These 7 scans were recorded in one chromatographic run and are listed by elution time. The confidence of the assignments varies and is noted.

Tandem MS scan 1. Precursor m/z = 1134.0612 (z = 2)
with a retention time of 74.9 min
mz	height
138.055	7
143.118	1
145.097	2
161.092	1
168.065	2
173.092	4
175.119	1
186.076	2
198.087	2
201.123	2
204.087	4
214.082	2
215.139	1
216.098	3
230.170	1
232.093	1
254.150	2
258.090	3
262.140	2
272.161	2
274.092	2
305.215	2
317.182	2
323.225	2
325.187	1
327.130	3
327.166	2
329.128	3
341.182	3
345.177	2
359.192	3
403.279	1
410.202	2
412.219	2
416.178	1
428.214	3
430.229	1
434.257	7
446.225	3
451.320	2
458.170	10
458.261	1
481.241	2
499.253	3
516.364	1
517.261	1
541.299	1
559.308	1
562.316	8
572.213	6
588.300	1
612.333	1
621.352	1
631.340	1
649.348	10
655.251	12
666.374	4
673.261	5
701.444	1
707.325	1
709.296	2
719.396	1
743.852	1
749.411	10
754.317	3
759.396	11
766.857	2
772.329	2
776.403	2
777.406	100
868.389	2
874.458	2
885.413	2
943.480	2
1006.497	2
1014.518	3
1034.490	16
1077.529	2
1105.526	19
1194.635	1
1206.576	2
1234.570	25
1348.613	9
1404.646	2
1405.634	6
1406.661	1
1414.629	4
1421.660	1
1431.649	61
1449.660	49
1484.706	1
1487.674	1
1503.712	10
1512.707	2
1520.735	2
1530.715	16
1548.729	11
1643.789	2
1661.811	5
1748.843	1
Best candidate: [TMTpro]-EQSQPC[Carbamidomethyl]AENTVLSSGLTAA, probability 99%
Annotated peaks: 145.097 int(TA-CO), 161.092 y2, 173.092 int(TA), 198.087 int(QS-H2O), 201.123 int(TV), 214.082 int(SSG-H2O), 215.139 int(LT), 216.098 int(QS), 232.093 int(SSG), 254.150 int(GLT-H2O), 258.090 int(PC[Carbamidomethyl]), 262.140 y3, 272.161 int(GLT), 305.215 intact tag, 329.128 int(PC[Carbamidomethyl]A), 345.177 int(LSSG), 359.192 int(SGLT), 416.178 int(AENT), 434.257 b1, 458.170 int(PC[Carbamidomethyl]AE), 562.316 b2, 572.213 int(PC[Carbamidomethyl]AEN), 588.300 y7-H2O, 621.352 a3, 631.340 b3-H2O, 649.348 b3, 673.261 int(PC[Carbamidomethyl]AENT), 719.396 y8, 749.411 a4, 759.396 b4-H2O, 777.406 b4, 874.458 b5, 1006.497 a6, 1034.490 b6, 1077.529 a7, 1105.526 b7, 1206.576 a8, 1234.570 b8, 1348.613 b9, 1421.660 a10, 1431.649 b10-H2O, 1449.660 b10, 1520.735 a11, 1530.715 b11-H2O, 1548.729 b11, 1643.789 b12-H2O, 1661.811 b12, 1748.843 b13

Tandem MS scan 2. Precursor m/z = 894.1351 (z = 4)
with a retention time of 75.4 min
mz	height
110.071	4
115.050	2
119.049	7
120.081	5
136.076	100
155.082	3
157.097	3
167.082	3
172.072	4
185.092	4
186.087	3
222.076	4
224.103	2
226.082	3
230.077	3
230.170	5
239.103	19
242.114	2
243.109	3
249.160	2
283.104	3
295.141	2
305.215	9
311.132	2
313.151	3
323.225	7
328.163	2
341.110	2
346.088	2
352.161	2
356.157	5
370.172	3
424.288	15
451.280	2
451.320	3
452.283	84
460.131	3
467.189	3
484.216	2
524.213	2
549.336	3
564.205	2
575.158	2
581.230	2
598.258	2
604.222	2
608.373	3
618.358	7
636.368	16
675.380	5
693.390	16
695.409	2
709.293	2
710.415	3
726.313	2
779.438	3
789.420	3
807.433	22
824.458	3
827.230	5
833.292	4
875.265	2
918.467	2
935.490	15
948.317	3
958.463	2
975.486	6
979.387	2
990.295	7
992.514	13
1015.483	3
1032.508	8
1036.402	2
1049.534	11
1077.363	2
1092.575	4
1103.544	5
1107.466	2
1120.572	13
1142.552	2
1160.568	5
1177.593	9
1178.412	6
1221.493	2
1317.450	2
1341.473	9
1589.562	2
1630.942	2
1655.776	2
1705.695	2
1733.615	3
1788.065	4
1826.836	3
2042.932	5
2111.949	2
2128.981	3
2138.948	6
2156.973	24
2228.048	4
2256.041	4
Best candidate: [TMTpro]-FPSGNQGGAGPSQGSGGGTGGNVYTEDNDDDLYG, carrying a sodium ion in place of a proton (+21.982 Da) at an undetermined site, probability 90%
Annotated peaks: 115.050 int(GG), 120.081 immonium F, 136.076 immonium Y, 155.082 int(GP), 157.097 int(PS-CO), 167.082 int(PS-H2O), 172.072 int(GN), 185.092 int(PS), 186.087 int(QG), 224.103 int(PSG-H2O), 230.077 int(DN), 239.103 y2, 242.114 int(PSG), 243.109 int(NQ), 295.141 int(PSQ-H2O), 305.215 intact tag, 313.151 int(PSQ), 328.163 int(GGNV), 356.157 int(PSGN), 370.172 int(GPSQ), 424.288 a1, 452.283 b1, 484.216 int(PSGNQ), 549.336 b2, 604.222 y5, 608.373 a3, 618.358 b3-H2O, 636.368 b3, 675.380 b4-H2O, 693.390 b4, 779.438 a5, 789.420 b5-H2O, 807.433 b5, 833.292 y7, 918.467 b6-NH3, 935.490 b6, 948.317 y8, 975.486 b7-NH3, 992.514 b7, 1032.508 b8-NH3, 1049.534 b8, 1077.363 y9, 1092.575 a9, 1103.544 b9-NH3, 1120.572 b9, 1160.568 b10-NH3, 1177.593 b10, 1178.412 y10, 1341.473 y11

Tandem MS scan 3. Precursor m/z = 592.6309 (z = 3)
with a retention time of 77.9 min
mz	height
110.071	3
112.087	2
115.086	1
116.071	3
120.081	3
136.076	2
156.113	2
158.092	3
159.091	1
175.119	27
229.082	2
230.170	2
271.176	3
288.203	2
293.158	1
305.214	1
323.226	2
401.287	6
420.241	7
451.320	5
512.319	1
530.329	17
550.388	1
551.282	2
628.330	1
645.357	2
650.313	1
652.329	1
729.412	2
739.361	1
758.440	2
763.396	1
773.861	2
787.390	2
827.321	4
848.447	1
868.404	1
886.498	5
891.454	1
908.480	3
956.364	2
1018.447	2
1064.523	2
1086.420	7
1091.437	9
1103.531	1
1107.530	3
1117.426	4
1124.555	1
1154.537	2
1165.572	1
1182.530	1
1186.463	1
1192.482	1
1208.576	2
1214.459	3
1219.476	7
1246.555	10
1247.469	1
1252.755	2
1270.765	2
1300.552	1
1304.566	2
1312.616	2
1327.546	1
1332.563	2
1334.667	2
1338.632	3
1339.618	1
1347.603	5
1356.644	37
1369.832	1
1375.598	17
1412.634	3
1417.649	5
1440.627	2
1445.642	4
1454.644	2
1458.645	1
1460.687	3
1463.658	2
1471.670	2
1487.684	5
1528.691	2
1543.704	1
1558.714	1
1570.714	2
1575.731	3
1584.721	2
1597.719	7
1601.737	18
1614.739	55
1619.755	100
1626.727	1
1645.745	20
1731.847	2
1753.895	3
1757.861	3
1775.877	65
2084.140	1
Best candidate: [TMTpro]-DMTSEQLDEILR plus a sodium ion in place of a proton (+21.982 Da), site not determined, probability 90%
Annotated peaks: 112.087 immonium R-NH3, 158.092 y1-NH3, 175.119 y1, 271.176 y2-NH3, 288.203 y2, 305.214 intact tag, 401.287 y3, 420.241 b1, 512.319 y4-H2O, 530.329 y4, 551.282 b2, 628.330 y5-NH3, 645.357 y5, 652.329 b3, 739.361 b4, 758.440 y6, 886.498 y7, 1018.447 b6, 1107.530 y9-NH3, 1124.555 y9, 1208.576 y10-NH3, 1246.555 b8, 1338.632 y11-H2O, 1339.618 y11-NH3, 1347.603 a9, 1356.644 y11, 1375.598 b9, 1775.877 precursor

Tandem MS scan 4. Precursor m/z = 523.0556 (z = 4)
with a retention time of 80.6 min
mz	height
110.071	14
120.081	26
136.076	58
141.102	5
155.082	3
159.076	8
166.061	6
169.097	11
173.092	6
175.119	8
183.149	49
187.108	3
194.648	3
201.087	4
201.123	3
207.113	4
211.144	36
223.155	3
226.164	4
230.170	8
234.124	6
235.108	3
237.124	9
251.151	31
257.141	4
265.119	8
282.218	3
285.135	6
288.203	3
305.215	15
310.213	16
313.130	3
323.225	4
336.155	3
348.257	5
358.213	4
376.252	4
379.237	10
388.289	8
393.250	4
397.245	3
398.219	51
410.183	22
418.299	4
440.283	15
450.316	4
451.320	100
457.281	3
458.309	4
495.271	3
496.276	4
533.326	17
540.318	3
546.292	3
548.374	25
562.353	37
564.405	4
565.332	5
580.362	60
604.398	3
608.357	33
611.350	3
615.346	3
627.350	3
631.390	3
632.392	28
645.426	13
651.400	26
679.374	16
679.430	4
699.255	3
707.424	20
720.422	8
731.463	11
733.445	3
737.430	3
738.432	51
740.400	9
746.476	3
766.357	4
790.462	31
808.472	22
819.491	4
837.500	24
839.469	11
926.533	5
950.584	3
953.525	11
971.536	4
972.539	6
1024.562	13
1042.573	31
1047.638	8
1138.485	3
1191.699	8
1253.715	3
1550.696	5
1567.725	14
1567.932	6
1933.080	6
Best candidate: IHFPLVTYAPIVSAEK[TMTpro], probability 99%
Annotated peaks: 110.071 immonium H, 120.081 immonium F, 136.076 immonium Y, 141.102 int(AP-CO), 159.076 int(SA), 169.097 int(AP), 173.092 int(AE-CO), 183.149 int(PL-CO), 187.108 int(VS), 201.087 int(AE), 201.123 int(VT), 207.113 int(YA-CO), 211.144 int(PL), 223.155 a2, 226.164 y1²⁺, 235.108 int(YA), 237.124 int(TY-CO), 251.151 b2, 257.141 int(HF-CO), 265.119 int(TY), 285.135 int(HF), 305.215 intact tag, 310.213 int(PLV), 336.155 int(TYA), 358.213 int(FPL), 397.245 int(PIVS), 398.219 b3, 451.320 y1, 457.281 int(FPLV), 495.271 b4, 562.353 y2-H2O, 580.362 y2, 608.357 b5, 651.400 y3, 679.430 a6, 707.424 b6, 720.422 y4-H2O, 738.432 y4, 790.462 b7-H2O, 808.472 b7, 819.491 y5-H2O, 837.500 y5, 950.584 y6, 953.525 b8-H2O, 971.536 b8, 1024.562 b9-H2O, 1042.573 b9, 1047.638 y7

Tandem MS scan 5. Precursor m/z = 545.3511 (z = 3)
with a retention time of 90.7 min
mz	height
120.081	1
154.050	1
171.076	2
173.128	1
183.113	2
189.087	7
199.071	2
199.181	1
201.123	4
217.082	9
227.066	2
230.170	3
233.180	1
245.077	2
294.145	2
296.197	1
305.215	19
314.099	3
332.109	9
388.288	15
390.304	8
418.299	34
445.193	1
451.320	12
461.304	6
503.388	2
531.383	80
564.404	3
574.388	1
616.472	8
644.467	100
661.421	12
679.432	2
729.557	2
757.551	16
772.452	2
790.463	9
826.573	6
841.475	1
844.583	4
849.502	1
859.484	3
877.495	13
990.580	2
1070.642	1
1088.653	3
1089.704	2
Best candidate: [TMTpro]-ILLISE[Dehydrated]DLK[TMTpro], probability 60%; [TMTpro]-ILLISED[Dehydrated]LK[TMTpro], probability 30%
These differ only in where the modification sits.
Annotated peaks for the first candidate: 171.076 int(SE[Dehydrated]-CO), 173.128 int(IS-CO), 183.113 int(IS-H2O), 199.071 int(SE[Dehydrated]), 201.123 int(IS), 227.066 int(E[Dehydrated]D), 305.215 intact tag, 314.099 int(SE[Dehydrated]D), 390.304 a1, 418.299 b1, 451.320 y1, 503.388 a2, 531.383 b2, 564.404 y2, 616.472 a3, 644.467 b3, 661.421 y3-H2O, 679.432 y3, 729.557 a4, 757.551 b4, 772.452 y4-H2O, 790.463 y4, 826.573 b5-H2O, 844.583 b5, 859.484 y5-H2O, 877.495 y5, 990.580 y6, 1070.642 b7

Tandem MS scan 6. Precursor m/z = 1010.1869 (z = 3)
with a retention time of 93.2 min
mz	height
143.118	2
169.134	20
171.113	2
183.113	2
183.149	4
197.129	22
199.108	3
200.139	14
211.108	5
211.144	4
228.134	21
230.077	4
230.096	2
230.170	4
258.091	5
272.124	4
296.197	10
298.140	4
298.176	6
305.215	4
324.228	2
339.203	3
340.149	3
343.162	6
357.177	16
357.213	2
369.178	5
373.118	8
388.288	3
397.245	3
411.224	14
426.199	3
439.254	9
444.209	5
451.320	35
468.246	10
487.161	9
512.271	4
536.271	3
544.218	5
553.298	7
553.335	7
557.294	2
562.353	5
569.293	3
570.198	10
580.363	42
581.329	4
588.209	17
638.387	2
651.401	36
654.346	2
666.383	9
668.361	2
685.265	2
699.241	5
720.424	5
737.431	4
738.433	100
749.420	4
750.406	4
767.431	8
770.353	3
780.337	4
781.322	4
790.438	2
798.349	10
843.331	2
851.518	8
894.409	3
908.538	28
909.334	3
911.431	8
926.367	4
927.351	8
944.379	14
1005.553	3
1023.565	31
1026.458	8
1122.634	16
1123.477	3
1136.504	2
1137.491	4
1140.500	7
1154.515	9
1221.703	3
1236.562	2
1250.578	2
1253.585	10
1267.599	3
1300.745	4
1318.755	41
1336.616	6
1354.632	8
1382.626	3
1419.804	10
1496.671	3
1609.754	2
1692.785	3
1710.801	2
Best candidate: NLEPC[Carbamidomethyl]DNTPIIDNITPVVDGISAEK[TMTpro], probability 99%
Annotated peaks: 143.118 int(GI-CO), 169.134 int(PV-CO), 171.113 int(GI), 183.149 int(PI-CO), 197.129 int(PV), 199.108 int(TP), 200.139 a2, 211.108 b2-NH3, 211.144 int(PI), 228.134 b2, 230.077 int(DN), 230.096 int(PC[Carbamidomethyl]-CO), 258.091 int(PC[Carbamidomethyl]), 272.124 int(VDG), 296.197 int(PVV), 298.176 int(TPV), 305.215 intact tag, 324.228 int(PII), 340.149 b3-NH3, 343.162 int(IDN), 357.177 b3, 373.118 int(PC[Carbamidomethyl]D), 397.245 int(TPVV), 411.224 int(PVVD), 439.254 int(PIID), 444.209 int(DNIT), 451.320 y1, 468.246 int(PVVDG), 487.161 int(PC[Carbamidomethyl]DN), 553.298 int(PIIDN), 562.353 y2-H2O, 580.363 y2, 581.329 int(PVVDGI), 588.209 int(PC[Carbamidomethyl]DNT), 651.401 y3, 666.383 int(PIIDNI), 685.265 int(PC[Carbamidomethyl]DNTP), 720.424 y4-H2O, 738.433 y4, 843.331 b7, 851.518 y5, 908.538 y6, 926.367 b8-H2O, 927.351 b8-NH3, 944.379 b8, 1005.553 y7-H2O, 1023.565 y7, 1122.634 y8, 1136.504 b10-H2O, 1137.491 b10-NH3, 1154.515 b10, 1221.703 y9, 1250.578 b11-NH3, 1267.599 b11, 1300.745 y10-H2O, 1318.755 y10, 1354.632 a12, 1382.626 b12, 1419.804 y11, 1496.671 b13, 1609.754 b14, 1692.785 b15-H2O, 1710.801 b15

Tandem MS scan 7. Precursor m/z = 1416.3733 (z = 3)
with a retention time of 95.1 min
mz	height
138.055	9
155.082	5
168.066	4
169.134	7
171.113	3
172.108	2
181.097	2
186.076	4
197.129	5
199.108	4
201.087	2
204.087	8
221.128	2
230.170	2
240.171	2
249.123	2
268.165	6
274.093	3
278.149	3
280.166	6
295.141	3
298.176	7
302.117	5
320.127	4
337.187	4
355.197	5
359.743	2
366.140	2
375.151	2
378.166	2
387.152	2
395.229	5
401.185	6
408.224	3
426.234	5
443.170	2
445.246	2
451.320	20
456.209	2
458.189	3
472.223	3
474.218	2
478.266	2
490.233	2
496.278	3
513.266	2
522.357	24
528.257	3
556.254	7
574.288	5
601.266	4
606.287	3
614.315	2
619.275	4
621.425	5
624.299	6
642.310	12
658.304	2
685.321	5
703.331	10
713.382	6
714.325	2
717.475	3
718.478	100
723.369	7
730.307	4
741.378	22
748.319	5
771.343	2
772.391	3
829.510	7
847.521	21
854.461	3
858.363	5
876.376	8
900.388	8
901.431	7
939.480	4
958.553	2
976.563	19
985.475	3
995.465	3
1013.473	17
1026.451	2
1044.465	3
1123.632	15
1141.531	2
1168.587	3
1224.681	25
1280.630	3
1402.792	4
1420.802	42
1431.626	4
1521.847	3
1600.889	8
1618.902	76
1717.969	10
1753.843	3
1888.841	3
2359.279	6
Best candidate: SMTVAEEQPAGC[Carbamidomethyl]GLSAGELPGLSASEVPTPVTFEEPVAK[TMTpro], probability 99%
Annotated peaks: 155.082 int(PG), 169.134 int(VP-CO), 171.113 int(VA), 181.097 int(PT-H2O), 197.129 int(VP), 199.108 int(PT), 201.087 int(AE), 221.128 int(TF-CO), 249.123 int(TF), 268.165 int(LPG), 280.166 int(VPT-H2O), 298.176 int(VPT), 302.117 b3-H2O, 320.127 b3, 355.197 int(PGLS), 359.743 y4²⁺, 375.151 int(SASE), 378.166 int(TFE), 387.152 int(EEQ), 395.229 int(VPTP), 401.185 b4-H2O, 426.234 int(PGLSA), 443.170 int(PAGC[Carbamidomethyl]G), 445.246 int(PVTF), 451.320 y1, 458.189 int(AEEQ), 472.223 b5-H2O, 490.233 b5, 496.278 int(PTPVT), 513.266 int(PGLSAS), 522.357 y2, 556.254 int(PAGC[Carbamidomethyl]GL), 574.288 int(PVTFE), 601.266 b6-H2O, 619.275 b6, 621.425 y3, 703.331 int(PVTFEE), 718.478 y4, 730.307 b7-H2O, 748.319 b7, 829.510 y5-H2O, 847.521 y5, 858.363 b8-H2O, 876.376 b8, 958.553 y6-H2O, 976.563 y6, 1026.451 b10-H2O, 1044.465 b10, 1123.632 y7, 1224.681 y8, 1402.792 y10-H2O, 1420.802 y10, 1431.626 b14, 1521.847 y11, 1600.889 y12-H2O, 1618.902 y12, 1717.969 y13, 1888.841 b19, 2359.279 y20

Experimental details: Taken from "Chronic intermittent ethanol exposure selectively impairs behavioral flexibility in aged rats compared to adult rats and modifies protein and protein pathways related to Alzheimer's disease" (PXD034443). The specimen is from Rattus norvegicus. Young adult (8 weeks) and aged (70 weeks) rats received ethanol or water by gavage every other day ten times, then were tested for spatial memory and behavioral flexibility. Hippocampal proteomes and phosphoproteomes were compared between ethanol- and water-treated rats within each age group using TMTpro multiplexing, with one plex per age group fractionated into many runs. The sample: material: hippocampus; time: young adult (8 weeks old at start); tmt mix: ethanol gavage and water gavage rats; fraction: 13. Proteins were subjected to digestion with trypsin. The spectra were recorded on Q Exactive HF.